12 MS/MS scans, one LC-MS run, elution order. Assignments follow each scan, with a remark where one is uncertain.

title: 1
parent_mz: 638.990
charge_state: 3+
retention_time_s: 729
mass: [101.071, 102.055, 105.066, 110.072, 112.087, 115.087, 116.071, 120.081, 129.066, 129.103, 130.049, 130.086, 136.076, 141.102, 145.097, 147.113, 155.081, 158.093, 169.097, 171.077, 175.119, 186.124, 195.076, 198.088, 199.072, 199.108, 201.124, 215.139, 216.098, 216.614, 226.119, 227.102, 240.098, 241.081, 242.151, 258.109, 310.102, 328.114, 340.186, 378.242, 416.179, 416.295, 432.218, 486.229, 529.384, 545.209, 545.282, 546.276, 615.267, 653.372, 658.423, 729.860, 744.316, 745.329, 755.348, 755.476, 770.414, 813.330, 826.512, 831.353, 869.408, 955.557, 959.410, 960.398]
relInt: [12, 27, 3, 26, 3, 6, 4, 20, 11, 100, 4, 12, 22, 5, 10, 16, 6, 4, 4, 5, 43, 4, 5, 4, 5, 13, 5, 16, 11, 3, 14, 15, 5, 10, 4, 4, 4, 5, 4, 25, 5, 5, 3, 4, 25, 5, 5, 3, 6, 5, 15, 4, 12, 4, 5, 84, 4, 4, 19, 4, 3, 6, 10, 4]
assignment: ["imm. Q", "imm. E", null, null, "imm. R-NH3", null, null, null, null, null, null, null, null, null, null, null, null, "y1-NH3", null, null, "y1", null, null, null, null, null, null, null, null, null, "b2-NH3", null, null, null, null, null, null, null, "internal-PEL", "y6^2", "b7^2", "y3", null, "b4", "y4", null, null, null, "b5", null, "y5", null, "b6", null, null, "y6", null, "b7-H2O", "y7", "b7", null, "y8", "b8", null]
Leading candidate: KNQDEESQEAPELLKR isolated at M+1
P(correct): 90%
Formula: C79H132N24O31; Taxon: Homo sapiens; Observed mass: 1913.948 Da (M+1 peak)

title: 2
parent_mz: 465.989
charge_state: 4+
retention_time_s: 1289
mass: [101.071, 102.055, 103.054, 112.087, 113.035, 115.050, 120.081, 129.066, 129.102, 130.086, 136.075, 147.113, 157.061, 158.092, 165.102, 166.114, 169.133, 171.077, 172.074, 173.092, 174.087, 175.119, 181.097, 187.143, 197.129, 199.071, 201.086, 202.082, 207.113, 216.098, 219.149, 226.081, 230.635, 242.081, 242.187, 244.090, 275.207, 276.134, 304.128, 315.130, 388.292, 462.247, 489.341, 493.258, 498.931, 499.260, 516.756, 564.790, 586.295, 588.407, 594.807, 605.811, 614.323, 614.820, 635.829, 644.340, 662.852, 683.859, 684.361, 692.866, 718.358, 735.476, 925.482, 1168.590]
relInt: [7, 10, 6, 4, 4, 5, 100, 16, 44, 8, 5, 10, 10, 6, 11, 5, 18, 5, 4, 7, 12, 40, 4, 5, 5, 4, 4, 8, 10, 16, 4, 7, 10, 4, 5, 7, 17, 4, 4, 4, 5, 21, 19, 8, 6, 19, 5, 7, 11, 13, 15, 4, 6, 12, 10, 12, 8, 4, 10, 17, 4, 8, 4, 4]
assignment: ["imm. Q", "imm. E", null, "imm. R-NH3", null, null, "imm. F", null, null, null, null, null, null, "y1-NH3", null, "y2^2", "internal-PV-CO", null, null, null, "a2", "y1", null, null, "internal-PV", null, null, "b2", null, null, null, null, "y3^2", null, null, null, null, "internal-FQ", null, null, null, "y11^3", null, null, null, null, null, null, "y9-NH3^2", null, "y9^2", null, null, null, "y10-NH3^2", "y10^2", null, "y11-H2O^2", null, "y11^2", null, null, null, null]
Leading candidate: NSFQPVNSLREEERR
P(correct): 99%
Formula: C77H125N27O27; Taxon: Homo sapiens; Observed mass: 1859.927 Da

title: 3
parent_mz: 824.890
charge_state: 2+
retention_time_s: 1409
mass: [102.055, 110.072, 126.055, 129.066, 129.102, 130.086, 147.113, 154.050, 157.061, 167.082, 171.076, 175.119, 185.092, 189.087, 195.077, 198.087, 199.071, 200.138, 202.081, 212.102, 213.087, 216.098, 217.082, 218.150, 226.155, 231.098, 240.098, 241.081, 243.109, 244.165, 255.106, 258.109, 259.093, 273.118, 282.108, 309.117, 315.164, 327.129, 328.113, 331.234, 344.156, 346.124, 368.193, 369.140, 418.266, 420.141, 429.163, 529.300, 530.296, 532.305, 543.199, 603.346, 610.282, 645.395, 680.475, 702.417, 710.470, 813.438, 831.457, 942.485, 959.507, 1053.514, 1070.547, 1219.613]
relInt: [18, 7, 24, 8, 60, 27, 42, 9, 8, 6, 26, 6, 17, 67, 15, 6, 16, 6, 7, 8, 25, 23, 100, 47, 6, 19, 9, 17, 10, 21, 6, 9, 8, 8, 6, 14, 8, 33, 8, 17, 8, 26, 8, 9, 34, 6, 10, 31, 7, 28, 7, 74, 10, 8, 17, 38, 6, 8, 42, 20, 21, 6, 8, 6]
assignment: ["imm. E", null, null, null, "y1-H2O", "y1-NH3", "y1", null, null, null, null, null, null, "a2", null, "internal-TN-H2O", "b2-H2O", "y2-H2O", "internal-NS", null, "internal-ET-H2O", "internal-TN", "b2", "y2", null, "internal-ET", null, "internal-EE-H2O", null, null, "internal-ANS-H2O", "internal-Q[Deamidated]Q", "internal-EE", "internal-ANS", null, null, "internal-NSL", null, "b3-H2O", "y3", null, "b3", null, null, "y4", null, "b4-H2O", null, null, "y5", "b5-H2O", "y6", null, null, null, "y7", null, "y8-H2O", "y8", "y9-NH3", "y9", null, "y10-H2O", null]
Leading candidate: SEETNQ[Deamidated]QEVANSLAK
P(correct): 50%
Other possibilities: SEETN[Deamidated]QQEVANSLAK (prob. 35%); SEETNQQEVANSLAK isolated at M+1 (prob. 15%)
Taxon: Homo sapiens; Observed mass: 1647.765 Da

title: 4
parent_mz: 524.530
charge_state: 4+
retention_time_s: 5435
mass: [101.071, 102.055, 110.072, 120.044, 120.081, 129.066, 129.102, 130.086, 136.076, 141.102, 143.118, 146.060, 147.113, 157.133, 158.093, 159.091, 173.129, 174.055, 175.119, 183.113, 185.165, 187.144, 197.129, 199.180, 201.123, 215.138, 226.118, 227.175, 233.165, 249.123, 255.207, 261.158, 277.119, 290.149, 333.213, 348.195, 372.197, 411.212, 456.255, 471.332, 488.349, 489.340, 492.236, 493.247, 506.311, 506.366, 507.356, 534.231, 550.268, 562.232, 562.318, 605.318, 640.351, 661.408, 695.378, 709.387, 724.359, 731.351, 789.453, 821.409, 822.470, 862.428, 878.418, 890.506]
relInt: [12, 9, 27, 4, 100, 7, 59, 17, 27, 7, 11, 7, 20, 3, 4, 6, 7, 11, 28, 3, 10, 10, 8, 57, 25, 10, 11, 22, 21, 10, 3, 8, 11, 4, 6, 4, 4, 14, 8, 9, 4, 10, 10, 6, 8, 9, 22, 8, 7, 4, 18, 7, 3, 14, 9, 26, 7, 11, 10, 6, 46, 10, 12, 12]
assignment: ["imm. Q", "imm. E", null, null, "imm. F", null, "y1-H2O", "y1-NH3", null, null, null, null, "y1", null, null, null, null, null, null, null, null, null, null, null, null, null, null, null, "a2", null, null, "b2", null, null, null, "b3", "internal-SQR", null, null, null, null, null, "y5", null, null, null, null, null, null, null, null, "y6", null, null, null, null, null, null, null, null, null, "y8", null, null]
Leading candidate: IFSQRPFDKLEQLSSGNK isolated at M+1
P(correct): 90%
Formula: C93H148N26O29; Taxon: Homo sapiens; Observed mass: 2094.091 Da (M+1 peak)

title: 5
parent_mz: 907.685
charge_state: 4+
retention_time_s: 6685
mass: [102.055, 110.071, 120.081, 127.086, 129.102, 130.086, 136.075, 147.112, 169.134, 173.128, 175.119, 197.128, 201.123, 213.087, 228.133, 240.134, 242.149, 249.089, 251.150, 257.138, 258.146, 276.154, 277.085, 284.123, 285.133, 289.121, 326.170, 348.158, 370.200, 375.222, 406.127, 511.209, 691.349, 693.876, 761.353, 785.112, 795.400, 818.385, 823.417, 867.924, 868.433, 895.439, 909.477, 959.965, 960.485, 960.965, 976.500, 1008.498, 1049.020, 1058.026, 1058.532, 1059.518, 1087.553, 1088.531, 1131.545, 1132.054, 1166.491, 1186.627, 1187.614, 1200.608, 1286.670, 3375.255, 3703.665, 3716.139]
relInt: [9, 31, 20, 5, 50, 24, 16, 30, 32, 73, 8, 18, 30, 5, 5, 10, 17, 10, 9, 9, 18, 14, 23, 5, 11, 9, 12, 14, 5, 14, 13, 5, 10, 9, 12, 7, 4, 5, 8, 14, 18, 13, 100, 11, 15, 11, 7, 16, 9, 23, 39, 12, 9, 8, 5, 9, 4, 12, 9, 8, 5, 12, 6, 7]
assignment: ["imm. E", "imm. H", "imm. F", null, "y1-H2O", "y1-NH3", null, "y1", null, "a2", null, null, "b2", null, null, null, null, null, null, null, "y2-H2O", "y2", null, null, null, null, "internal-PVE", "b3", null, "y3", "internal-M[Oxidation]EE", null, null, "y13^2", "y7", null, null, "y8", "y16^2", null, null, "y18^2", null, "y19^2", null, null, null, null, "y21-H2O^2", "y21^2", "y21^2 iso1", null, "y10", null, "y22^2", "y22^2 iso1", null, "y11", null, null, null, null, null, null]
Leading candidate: SIM[Oxidation]EEC[Carbamidomethyl]GGVHIHFPVEGSGSDTVVIRGPSSDVEK
P(correct): 90%
Formula: C153H243N43O55S2; Taxon: Homo sapiens; Observed mass: 3626.711 Da

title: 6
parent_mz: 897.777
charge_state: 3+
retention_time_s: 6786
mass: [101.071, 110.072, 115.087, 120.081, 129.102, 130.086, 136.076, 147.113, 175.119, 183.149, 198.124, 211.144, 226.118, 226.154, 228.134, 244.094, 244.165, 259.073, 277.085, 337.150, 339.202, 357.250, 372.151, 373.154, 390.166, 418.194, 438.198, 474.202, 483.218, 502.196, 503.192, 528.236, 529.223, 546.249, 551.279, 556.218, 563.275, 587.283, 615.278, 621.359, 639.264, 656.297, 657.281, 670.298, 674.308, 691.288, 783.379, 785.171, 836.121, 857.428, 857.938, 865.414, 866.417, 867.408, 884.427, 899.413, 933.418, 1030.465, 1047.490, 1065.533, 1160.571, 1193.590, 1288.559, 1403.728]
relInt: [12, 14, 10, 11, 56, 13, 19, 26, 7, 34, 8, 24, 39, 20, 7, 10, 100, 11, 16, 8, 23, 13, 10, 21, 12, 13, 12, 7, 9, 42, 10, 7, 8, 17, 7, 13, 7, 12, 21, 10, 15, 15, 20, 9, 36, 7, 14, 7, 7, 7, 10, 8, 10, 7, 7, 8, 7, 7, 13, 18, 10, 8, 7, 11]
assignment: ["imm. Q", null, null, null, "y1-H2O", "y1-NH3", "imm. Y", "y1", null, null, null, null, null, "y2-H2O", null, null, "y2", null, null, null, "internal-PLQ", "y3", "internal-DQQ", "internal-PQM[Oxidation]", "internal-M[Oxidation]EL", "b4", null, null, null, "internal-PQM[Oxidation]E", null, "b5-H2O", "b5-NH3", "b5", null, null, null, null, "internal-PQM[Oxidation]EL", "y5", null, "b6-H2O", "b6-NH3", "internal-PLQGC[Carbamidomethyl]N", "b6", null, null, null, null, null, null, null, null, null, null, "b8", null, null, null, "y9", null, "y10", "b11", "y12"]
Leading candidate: SSKDQQPQM[Oxidation]ELPLQGC[Carbamidomethyl]NITYIPK
P(correct): 99%
Formula: C115H187N31O39S2; Taxon: Homo sapiens; Observed mass: 2690.309 Da

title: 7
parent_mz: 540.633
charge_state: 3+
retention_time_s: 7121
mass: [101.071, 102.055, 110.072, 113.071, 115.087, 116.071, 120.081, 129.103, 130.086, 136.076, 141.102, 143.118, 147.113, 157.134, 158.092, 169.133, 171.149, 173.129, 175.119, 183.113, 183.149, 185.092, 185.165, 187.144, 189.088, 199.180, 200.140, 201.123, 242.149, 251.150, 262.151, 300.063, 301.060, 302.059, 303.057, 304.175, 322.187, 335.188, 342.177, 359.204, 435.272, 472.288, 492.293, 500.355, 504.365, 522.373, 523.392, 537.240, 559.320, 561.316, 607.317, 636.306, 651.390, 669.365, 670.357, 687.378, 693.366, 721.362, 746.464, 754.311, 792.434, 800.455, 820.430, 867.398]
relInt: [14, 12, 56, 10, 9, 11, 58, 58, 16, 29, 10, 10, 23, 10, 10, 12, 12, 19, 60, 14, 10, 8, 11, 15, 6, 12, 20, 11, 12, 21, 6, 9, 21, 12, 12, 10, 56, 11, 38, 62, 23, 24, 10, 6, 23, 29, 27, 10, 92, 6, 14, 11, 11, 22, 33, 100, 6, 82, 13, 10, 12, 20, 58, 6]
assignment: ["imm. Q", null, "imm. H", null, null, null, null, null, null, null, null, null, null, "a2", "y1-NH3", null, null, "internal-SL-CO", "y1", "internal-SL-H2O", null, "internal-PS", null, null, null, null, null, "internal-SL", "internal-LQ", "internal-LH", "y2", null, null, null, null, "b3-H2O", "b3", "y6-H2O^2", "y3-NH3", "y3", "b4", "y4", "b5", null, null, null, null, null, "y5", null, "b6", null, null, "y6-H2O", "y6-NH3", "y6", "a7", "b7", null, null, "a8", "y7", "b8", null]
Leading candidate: ALHLGN[Deamidated]NVLQSLPSR
P(correct): 90%
Other possibilities: ALHLGNN[Deamidated]VLQSLPSR (prob. 10%)
Same sequence; the site is what is uncertain.
Formula: C70H118N22O22; Taxon: Homo sapiens; Observed mass: 1618.877 Da

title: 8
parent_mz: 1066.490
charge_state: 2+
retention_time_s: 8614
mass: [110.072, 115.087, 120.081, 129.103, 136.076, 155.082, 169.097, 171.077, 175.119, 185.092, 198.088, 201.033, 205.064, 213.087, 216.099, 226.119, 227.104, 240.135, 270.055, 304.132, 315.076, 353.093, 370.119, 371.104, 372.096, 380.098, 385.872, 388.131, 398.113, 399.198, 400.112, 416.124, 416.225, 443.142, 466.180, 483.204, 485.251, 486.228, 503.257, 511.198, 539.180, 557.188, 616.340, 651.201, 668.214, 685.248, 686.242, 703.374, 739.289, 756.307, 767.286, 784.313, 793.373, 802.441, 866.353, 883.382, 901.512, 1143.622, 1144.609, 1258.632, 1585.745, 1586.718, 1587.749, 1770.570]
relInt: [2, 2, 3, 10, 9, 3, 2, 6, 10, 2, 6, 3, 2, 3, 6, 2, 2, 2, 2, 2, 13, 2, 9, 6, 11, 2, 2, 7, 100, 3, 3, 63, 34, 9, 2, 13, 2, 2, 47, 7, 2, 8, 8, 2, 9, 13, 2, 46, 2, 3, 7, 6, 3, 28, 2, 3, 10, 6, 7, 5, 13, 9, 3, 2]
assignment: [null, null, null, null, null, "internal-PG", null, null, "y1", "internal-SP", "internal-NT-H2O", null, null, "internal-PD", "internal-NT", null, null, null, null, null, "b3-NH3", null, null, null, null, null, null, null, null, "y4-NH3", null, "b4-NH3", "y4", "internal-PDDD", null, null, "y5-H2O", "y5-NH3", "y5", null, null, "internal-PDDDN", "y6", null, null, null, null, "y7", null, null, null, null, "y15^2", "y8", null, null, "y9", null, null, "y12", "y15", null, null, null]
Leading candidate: C[Carbamidomethyl]GNTIPDDDNQVVSLSPGSR isolated at M+1
P(correct): 75%
Other possibilities: C[Carbamidomethyl]GN[Deamidated]TIPDDDNQVVSLSPGSR (prob. 10%)
Deamidation and a 13C precursor both add about 1 Da.
Taxon: Homo sapiens; Observed mass: 2130.965 Da (M+1 peak)

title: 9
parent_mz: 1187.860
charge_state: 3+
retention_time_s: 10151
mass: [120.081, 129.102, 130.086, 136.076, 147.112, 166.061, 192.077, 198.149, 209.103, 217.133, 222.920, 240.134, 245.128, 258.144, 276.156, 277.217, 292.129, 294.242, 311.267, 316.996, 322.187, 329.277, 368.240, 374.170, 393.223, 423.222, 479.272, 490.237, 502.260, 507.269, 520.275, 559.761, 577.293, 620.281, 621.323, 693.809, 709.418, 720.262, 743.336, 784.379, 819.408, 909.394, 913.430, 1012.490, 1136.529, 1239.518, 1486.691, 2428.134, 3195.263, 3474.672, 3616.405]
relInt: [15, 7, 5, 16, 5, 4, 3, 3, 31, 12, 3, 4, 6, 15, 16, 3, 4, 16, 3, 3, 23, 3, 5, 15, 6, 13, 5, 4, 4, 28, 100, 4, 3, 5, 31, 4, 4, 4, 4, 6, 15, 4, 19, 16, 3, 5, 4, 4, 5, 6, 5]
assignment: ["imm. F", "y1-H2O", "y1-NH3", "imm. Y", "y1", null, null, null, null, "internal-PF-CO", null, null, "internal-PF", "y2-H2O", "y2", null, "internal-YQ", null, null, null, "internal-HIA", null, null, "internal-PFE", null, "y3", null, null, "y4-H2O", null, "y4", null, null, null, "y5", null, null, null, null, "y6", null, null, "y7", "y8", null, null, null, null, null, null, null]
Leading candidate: [Acetyl]-AHIANPSGASTEC[Carbamidomethyl]FVTDNADGTYQVEYTPFEK
P(correct): 90%
Formula: C155H225N39O56S; Taxon: Homo sapiens; Observed mass: 3560.558 Da

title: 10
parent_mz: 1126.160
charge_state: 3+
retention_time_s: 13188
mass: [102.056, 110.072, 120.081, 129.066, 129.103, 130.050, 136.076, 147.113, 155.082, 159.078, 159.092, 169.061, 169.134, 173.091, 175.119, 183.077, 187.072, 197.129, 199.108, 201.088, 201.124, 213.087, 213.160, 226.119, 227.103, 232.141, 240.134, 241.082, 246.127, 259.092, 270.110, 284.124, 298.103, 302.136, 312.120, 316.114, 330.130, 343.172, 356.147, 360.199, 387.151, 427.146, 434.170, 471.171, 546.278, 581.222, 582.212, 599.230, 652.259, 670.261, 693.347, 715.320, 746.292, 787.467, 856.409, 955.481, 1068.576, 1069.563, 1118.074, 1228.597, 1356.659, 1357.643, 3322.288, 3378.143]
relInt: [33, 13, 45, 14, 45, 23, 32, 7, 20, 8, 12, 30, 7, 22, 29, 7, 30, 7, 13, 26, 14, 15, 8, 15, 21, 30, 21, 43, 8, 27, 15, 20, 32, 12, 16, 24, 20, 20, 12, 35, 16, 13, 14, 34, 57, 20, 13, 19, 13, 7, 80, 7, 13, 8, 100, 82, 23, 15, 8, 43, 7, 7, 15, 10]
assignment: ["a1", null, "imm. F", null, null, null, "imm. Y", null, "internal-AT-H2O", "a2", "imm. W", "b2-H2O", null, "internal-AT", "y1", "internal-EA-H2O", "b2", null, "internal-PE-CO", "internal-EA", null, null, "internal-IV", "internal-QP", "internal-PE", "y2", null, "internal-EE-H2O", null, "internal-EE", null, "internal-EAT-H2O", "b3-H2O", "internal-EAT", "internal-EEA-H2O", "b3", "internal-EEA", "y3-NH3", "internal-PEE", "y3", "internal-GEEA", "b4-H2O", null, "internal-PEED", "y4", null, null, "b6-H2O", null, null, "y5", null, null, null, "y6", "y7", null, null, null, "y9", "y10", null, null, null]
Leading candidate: EGEEATAEAEEKQPEEDFQC[Carbamidomethyl]IVYFWQGR isolated at M+1
P(correct): 35%
Other possibilities: EGEEATAEAEEKQ[Deamidated]PEEDFQC[Carbamidomethyl]IVYFWQGR (prob. 30%); EGEEATAEAEEKQPEEDFQ[Deamidated]C[Carbamidomethyl]IVYFWQGR (prob. 25%)
Taxon: Homo sapiens; Observed mass: 3375.458 Da (M+1 peak)

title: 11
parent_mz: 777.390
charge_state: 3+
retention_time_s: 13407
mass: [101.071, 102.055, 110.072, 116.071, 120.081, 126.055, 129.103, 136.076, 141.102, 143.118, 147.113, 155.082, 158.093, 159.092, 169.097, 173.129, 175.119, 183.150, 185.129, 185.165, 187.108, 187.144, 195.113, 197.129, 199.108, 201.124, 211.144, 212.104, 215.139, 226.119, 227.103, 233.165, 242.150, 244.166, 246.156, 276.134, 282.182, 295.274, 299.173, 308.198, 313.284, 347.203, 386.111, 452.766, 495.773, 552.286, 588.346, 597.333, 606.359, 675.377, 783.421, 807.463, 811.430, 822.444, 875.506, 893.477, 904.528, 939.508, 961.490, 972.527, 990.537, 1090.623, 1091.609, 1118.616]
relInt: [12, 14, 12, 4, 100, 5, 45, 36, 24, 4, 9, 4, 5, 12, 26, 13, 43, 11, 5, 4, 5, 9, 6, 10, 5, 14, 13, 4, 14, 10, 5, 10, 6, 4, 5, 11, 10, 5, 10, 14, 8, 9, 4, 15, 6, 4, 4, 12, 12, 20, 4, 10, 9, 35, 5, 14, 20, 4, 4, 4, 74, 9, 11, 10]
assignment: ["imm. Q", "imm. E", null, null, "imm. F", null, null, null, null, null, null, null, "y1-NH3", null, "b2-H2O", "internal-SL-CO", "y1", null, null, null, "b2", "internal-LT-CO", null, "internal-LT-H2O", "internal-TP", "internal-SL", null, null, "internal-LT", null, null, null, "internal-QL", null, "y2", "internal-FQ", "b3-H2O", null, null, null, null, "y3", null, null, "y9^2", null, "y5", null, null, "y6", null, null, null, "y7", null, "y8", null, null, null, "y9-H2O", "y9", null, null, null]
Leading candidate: VSLFQN[Deamidated]C[Carbamidomethyl]FELTPAFSQLTAR
P(correct): 50%
Other possibilities: VSLFQ[Deamidated]NC[Carbamidomethyl]FELTPAFSQLTAR (prob. 25%); VSLFQNC[Carbamidomethyl]FELTPAFSQLTAR isolated at M+1 (prob. 15%)
Taxon: Homo sapiens; Observed mass: 2329.148 Da

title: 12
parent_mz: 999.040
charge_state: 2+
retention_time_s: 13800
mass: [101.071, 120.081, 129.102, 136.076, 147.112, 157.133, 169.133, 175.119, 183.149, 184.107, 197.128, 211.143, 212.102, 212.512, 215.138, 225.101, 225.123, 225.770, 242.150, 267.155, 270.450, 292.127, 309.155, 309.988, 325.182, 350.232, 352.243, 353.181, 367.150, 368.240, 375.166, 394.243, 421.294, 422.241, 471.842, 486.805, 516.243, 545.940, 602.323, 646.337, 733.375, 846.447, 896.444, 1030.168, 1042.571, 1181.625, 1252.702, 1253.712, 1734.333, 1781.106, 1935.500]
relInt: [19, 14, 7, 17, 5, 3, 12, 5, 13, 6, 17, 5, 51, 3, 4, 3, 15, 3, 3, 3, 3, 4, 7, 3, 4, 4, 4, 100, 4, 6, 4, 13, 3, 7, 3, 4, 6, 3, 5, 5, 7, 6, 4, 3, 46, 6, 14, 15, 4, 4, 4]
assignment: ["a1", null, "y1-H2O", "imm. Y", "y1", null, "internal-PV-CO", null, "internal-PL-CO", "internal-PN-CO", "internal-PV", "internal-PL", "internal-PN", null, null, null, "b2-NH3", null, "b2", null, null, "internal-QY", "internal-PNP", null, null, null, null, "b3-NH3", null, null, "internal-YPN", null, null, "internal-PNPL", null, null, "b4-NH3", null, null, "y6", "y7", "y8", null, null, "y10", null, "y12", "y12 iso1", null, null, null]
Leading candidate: QLQYPNPLPVLSGAELEK isolated at M+1
P(correct): 70%
Other possibilities: Q[Deamidated]LQYPNPLPVLSGAELEK (prob. 10%); QLQ[Deamidated]YPNPLPVLSGAELEK (prob. 5%)
Taxon: Homo sapiens; Observed mass: 1996.065 Da (M+1 peak)

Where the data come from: Source species: Homo sapiens. The sample: strain: primary human umbilical vein endothelial cells (HUVEC); material: cells; extract: nuclear protein fraction; treatment: untreated control; method: Q Exactive, data-dependent label-free. The protease used was trypsin. Fragmentation used: HCD.